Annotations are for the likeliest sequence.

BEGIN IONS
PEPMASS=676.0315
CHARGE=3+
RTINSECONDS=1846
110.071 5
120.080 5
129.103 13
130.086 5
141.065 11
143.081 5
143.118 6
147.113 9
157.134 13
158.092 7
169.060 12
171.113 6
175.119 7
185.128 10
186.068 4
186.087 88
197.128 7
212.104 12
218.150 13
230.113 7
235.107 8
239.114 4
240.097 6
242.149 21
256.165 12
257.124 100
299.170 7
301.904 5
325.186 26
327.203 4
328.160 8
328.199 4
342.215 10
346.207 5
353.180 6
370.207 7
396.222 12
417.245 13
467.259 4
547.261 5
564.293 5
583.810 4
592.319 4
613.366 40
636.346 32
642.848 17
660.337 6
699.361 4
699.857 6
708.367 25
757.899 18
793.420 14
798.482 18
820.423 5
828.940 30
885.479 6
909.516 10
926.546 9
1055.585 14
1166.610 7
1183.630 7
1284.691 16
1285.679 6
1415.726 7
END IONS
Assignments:
| m/z | ion |
|---|---|
| 147.113 | y1 |
| 218.150 | y2 |
| 346.207 | y3 |
| 417.245 | y4 |
| 613.366 | y6 |
| 798.482 | y8 |
| 926.546 | y9 |
| 1055.585 | y10 |
| 1183.630 | y11 |
| 592.319 | y11++ |
| 1284.691 | y12 |
| 642.848 | y12++ |
| 1415.726 | y13 |
| 708.367 | y13++ |
| 757.899 | y14++ |
| 793.420 | y15++ |
| 828.940 | y16++ |
| 885.479 | y17++ |
| 186.087 | b2 |
| 257.124 | b3 |
| 370.207 | b4 |
| 129.103 | y1-H2O |
| 130.086 | y1-NH3 |
| 328.199 | y3-H2O |
| 909.516 | y9-NH3 |
| 1166.610 | y11-NH3 |
| 583.810 | y11-NH3++ |
| 699.361 | y13-H2O++ |
| 699.857 | y13-NH3++ |
| 820.423 | y16-NH3++ |
| 169.060 | b2-NH3 |
| 239.114 | b3-H2O |
| 240.097 | b3-NH3 |
| 353.180 | b4-NH3 |
| 158.092 | a2 |
| 342.215 | a4 |
| 143.081 | AA internal |
| 143.118 | AV-CO internal |
| 157.134 | AI-CO internal |
| 171.113 | AV internal |
| 185.128 | AI internal |
| 197.128 | PV internal |
| 212.104 | TQ-H2O internal |
| 230.113 | TQ internal |
| 242.149 | AAV internal |
| 256.165 | AIA internal |
| 299.170 | NAI internal |
| 327.203 | AIAA internal |
| 396.222 | PVAQ internal |
| 467.259 | PVAQA internal |
Ranking: {"ANAIAAVMTQEQGKPVAQAK": "99%"}
PTMs: none | Formula: C86H148N26O28S | Backbone bonds with an ion: 16 of 19 | Observed mass: 2025.073 Da | Stretches of unproven order: A1-N2, G13-K14, P15-V16

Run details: Proteins were proteolysed with trypsin. Instrument: Q Exactive, HCD.